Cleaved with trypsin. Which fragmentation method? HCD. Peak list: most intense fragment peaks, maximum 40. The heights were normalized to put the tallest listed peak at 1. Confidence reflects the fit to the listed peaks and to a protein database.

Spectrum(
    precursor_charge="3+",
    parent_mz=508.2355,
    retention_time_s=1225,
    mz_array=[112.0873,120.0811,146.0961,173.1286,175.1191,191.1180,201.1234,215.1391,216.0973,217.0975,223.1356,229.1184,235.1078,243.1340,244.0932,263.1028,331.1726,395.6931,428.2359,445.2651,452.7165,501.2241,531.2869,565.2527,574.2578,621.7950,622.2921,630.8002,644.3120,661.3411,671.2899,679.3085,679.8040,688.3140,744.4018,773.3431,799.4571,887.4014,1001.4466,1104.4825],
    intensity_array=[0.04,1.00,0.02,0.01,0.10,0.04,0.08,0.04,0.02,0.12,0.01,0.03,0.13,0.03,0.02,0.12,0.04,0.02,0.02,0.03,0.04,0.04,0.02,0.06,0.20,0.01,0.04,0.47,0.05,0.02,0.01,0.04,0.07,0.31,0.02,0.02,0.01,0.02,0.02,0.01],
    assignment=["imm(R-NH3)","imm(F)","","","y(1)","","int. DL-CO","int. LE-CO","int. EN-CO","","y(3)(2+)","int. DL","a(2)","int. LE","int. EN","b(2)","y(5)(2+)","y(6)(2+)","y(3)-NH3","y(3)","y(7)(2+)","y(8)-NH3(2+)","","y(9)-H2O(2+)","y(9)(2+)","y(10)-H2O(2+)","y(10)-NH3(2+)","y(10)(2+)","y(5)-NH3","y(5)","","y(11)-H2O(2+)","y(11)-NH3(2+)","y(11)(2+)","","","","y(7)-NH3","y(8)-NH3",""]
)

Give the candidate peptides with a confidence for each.
- FDLENNESENRR (very high)

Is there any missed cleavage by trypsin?
The chain stayed uncut after R11, which makes 1.